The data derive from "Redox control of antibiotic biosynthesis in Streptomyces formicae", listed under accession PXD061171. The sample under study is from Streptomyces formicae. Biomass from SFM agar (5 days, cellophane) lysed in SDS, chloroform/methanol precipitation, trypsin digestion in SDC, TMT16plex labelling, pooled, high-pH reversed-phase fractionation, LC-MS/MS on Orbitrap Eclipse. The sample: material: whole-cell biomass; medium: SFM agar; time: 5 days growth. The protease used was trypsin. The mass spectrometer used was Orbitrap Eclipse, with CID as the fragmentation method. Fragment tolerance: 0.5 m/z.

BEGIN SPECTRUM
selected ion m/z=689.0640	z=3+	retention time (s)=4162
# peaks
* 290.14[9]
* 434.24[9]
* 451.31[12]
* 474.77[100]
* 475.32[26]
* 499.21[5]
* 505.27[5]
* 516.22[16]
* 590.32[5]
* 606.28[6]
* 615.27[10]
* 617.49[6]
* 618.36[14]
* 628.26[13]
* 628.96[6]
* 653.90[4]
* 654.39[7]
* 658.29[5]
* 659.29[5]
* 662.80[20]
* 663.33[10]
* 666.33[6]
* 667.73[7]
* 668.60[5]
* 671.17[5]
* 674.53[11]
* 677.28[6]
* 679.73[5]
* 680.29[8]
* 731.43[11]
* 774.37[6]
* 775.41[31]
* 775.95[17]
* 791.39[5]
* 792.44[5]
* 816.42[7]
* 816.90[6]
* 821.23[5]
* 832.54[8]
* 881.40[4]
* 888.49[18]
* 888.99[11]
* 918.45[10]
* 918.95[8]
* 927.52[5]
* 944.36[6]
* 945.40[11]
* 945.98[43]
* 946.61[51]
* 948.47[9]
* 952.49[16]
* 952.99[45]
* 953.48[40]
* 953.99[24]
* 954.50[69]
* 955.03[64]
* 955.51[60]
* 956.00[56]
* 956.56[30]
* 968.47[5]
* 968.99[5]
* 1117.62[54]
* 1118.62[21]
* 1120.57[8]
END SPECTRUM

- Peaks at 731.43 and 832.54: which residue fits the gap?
  gap=101.11; residue=threonine (T); residue mass=101.05

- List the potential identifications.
  [+304.2071]-EALITLGDK[+304.2071]PEDR, probability 99%

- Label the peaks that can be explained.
  290.14: y2
434.24: b1
474.77: y5++
499.21: y4-NH3
505.27: b2
516.22: y4
590.32: a3
617.49: y8++
618.36: b3
731.43: b4
775.41: b9++
816.42: y12++
832.54: b5
888.49: b11++
945.98: b12++
948.47: y5
1117.62: b8
1118.62: b8 13C
1120.57: y7